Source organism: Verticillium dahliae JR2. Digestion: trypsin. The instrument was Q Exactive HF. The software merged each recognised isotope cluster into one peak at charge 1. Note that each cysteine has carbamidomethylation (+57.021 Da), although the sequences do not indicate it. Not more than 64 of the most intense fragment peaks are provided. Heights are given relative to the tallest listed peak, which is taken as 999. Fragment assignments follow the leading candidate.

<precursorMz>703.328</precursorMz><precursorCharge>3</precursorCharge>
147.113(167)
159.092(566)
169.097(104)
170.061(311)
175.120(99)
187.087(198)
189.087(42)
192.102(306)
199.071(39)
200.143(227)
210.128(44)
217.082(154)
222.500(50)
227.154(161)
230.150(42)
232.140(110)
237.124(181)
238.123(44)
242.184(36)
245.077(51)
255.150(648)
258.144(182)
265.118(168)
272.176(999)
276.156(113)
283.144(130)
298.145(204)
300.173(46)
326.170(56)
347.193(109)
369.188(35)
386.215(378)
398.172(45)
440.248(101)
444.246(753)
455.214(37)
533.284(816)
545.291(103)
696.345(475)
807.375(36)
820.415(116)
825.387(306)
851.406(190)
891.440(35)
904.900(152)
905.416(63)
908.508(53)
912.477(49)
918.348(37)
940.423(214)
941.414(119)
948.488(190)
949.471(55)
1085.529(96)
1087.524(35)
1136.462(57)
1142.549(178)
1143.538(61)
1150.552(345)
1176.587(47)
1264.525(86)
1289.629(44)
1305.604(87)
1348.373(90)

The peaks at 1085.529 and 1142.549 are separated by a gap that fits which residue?
The distance between the peaks is 57.020, which fits the residue mass of glycine (G), 57.021.

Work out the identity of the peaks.
147.11 y1 +K | 276.16 y2 +E | 347.19 y3 +A | 444.25 y4 +P | 545.29 y5 +T | 820.42 y7 +FQ | 891.44 y8 +A | 948.49 y9 +G | 1085.53 y10 +H | 1142.55 y11 +G | 1289.63 y12 +F | 904.90 y17++ | 300.17 b2 +WI | 258.14 y2-H2O | 272.18 a2 | 159.09 immonium W

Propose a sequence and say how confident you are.
WIDTSSEFGHGAFQTPAEK
Chance of being right: 99%
Other candidates: none in contention

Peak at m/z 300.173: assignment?
Identity of m/z 300.173: b2 - the first 2 residues (WI), charge 1+.